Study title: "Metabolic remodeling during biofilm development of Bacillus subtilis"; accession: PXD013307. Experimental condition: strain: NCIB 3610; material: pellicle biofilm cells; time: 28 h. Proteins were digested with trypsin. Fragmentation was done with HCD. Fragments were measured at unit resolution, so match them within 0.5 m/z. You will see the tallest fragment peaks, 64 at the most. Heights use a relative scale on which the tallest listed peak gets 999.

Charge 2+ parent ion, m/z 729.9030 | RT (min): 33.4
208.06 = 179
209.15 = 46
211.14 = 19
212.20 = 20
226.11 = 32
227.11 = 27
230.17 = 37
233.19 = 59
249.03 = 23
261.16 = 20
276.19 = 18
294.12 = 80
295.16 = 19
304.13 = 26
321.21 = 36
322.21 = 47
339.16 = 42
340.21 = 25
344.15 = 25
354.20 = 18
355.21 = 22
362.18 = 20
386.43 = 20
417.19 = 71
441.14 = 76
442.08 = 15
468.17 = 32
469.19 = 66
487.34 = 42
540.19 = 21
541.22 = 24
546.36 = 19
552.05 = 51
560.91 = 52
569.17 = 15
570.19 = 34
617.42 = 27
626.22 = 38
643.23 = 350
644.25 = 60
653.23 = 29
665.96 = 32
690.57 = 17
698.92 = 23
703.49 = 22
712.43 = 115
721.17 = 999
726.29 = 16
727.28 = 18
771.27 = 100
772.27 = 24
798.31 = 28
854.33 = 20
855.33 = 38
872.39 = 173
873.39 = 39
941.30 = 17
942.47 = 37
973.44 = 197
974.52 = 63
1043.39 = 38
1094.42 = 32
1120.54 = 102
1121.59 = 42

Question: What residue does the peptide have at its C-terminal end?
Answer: Arginine, R.

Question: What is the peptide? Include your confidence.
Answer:
#1 QPLFTTKPELER 0.99

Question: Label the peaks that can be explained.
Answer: 208.06 [b2-H2O], 226.11 [b2], 304.13 [y2], 321.21 [b3-H2O], 322.21 [b3-NH3], 339.16 [b3], 417.19 [y3], 468.17 [b4-H2O], 469.19 [b4-NH3], 487.34 [y8++], 560.91 [y9++], 570.19 [b5-NH3], 617.42 [y10++], 626.22 [y5-NH3], 643.23 [y5], 644.25 [y5 M+1], 665.96 [y11++], 721.17 [precursor-H2O++], 771.27 [y6], 772.27 [y6 M+1], 798.31 [b7-H2O], 854.33 [y7-H2O], 855.33 [y7-NH3], 872.39 [y7], 873.39 [y7 M+1], 973.44 [y8], 974.52 [y8 M+1], 1120.54 [y9], 1121.59 [y9 M+1]

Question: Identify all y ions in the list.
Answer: y2, y3, y5, y6, y7, y8, y9, y10 and y11.

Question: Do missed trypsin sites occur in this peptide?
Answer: Zero.